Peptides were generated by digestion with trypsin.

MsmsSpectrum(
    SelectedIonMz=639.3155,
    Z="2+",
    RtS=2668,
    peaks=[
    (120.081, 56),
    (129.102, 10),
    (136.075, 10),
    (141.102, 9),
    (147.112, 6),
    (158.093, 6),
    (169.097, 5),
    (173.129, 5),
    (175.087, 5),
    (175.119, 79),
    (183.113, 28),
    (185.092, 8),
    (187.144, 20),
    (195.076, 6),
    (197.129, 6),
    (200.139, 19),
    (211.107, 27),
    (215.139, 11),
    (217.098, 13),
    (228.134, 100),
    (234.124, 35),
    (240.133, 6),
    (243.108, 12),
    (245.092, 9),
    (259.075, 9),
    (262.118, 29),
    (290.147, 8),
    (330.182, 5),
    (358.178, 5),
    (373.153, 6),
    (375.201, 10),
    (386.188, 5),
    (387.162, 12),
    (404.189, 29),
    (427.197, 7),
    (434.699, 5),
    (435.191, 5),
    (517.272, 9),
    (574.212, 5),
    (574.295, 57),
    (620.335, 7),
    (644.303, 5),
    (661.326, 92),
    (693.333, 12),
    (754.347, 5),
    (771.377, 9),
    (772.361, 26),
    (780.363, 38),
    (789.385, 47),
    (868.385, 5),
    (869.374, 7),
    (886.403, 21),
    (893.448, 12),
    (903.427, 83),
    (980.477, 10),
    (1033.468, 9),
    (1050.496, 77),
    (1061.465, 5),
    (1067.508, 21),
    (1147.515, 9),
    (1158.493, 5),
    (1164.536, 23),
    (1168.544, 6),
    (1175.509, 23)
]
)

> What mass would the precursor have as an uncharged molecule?
1276.616 Da, where the mass equals 2 times (m/z − 1.00728).

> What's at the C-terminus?
Arginine, symbol R.

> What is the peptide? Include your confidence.
INFNQSGINDR - almost certain, 99%

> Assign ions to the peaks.
m/z 175.119: y1+
m/z 290.147: y2+
m/z 404.189: y3+
m/z 517.272: y4+
m/z 574.295: y5+
m/z 661.326: y6+
m/z 789.385: y7+
m/z 903.427: y8+
m/z 1050.496: y9+
m/z 1164.536: y10+
m/z 228.134: b2+
m/z 375.201: b3+
m/z 158.093: y1-NH3+
m/z 387.162: y3-NH3+
m/z 644.303: y6-NH3+
m/z 771.377: y7-H2O+
m/z 772.361: y7-NH3+
m/z 386.188: y7-H2O++
m/z 886.403: y8-NH3+
m/z 1033.468: y9-NH3+
m/z 1147.515: y10-NH3+
m/z 211.107: b2-NH3+
m/z 358.178: b3-NH3+
m/z 200.139: a2+
m/z 234.124: int NF-CO
m/z 243.108: int NQ
m/z 262.118: int NF
m/z 120.081: Imm-F

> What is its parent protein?
SusC/RagA family TonB-linked outer membrane protein (GCM10007049_24280, A0A918Q1D7, Echinicola pacifica), residues 337 to 347.

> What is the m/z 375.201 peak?
m/z 375.201 corresponds to b3+, i.e. the first 3 residues (INF), charge 1+.

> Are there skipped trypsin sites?
No, none.

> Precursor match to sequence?
Against the calculated m/z of 639.3153, the error is +0.3 ppm.